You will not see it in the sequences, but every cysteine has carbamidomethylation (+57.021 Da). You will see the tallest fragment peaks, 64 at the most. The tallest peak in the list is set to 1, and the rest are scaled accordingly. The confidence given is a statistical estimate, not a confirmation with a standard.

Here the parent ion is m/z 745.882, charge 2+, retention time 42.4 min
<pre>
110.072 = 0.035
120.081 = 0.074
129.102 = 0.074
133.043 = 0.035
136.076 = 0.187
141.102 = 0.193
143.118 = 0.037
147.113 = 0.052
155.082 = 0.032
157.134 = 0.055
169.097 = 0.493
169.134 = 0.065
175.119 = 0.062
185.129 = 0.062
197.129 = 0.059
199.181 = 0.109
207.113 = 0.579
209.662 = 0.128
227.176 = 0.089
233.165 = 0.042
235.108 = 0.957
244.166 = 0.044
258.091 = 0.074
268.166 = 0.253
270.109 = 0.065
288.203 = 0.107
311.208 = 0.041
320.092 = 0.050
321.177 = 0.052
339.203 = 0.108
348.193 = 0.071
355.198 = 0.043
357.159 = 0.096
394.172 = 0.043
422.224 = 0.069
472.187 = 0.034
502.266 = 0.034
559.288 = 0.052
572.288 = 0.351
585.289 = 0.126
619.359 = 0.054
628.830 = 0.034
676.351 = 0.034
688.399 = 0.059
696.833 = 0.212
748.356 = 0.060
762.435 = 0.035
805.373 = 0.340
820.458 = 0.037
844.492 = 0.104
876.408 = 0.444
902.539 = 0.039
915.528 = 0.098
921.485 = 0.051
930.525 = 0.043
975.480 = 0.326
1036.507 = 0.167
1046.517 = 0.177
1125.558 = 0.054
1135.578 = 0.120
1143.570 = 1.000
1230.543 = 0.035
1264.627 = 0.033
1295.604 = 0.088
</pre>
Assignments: 1143.570 = y11, 235.108 = b2, 207.113 = a2, 169.097 = internal-PA, 876.408 = y8, 572.288 = y11++, 805.373 = y7, 975.480 = y9, 268.166 = internal-PAV, 141.102 = internal-PA-CO, 136.076 = imm(Y), 1046.517 = y10, 585.289 = y5, 339.203 = internal-PAVA, 129.102 = y1-H2O, 348.193 = b3, 422.224 = y4, 748.356 = y6, 1125.558 = y11-H2O, 559.288 = internal-PAVAGY, 321.177 = y3, 147.113 = y1, 628.830 = y12++
Interpretation: AYIPAVAGYYTSSK
Match confidence: 99%
Elemental formula: C70H103N15O21
Theoretical neutral mass: 1489.7453 Da
Bond coverage: 11 of 13
Protein match: sn-glycerol-3-phosphate-binding periplasmic protein UgpB (ugpB, Q0K995)
Taxon: Cupriavidus necator
Precursor neutral mass: 1489.749 Da
Looks chimeric with: VPCVDTSNPFISR, 2+, precursor 746.37. Ions: 175.119 = y1, 197.129 = b2, 357.159 = b3, 619.359 = y5, 921.485 = y8, 1036.507 = y9, 1135.578 = y10, 1295.604 = y11

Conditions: This sample is of Cupriavidus necator H16 origin. Recorded for this sample: strain: H16 (DSM 428); genome: GCA_000009285.2; material: whole cells; setting: chemostat steady state; medium: minimal medium, ammonium limitation (fructose carbon source); dilution rate: 0.25 per hour. The enzyme used for digestion was trypsin. Recorded with HCD fragmentation (instrument: Q Exactive HF).